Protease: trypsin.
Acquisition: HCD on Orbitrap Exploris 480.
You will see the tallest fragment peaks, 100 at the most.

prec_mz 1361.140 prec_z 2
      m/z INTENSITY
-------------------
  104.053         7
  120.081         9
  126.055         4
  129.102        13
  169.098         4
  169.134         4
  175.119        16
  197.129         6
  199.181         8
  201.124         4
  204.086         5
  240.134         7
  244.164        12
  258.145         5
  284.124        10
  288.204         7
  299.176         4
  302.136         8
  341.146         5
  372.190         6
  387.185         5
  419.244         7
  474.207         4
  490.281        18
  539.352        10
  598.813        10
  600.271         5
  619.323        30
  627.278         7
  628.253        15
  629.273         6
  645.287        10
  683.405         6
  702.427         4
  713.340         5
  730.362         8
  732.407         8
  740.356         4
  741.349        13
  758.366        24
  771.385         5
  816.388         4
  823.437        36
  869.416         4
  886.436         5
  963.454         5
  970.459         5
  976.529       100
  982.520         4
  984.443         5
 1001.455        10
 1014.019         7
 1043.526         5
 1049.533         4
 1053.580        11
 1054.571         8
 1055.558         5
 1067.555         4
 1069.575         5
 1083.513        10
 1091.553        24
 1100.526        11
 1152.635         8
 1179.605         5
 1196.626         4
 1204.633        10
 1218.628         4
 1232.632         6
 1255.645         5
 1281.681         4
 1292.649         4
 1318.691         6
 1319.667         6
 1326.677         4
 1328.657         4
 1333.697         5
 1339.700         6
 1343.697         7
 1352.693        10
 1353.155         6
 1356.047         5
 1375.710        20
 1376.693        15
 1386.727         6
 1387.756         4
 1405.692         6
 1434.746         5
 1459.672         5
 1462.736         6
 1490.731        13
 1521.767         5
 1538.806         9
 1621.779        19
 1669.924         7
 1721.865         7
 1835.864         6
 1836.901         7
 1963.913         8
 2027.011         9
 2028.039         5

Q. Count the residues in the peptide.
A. Length: 25 residues.

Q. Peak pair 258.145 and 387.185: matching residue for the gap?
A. Gap: 129.040 | Match: glutamate (E) | Residue mass: 129.043

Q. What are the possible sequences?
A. {"TGVESGNIQDVMDGNLDPFIEAMLR": "strong"}

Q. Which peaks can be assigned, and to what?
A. 976.529 (y8), 619.323 (y5), 1091.553 (y9), 758.366 (b8), 1375.710 (y12), 1621.779 (y14), 490.281 (y4), 175.119 (y1), 628.253 (b7-NH3), 741.349 (b8-NH3), 1490.731 (y13), 1100.526 (b11), 645.287 (b7), 1001.455 (b10), 1083.513 (b11-NH3), 1204.633 (y10), 120.081 (imm F), 732.407 (y6), 1963.913 (y17), 627.278 (b7-H2O), 419.244 (y3), 104.053 (imm M), 240.134 (b3-H2O), 288.204 (y2), 1835.864 (y16), 1318.691 (y11), 372.190 (internal-SGNI), 886.436 (b9), 258.145 (b3), 387.185 (b4), 984.443 (b10-NH3), 740.356 (b8-H2O)

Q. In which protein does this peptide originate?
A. Peptide chain release factor 2 (prfB, B2UMD9), residues 299 to 323.

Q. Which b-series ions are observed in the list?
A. b3, b4, b7, b8, b9, b10 and b11.

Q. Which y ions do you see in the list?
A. y1, y2, y3, y4, y5, y6, y8, y9, y10, y11, y12, y13, y14, y16 and y17.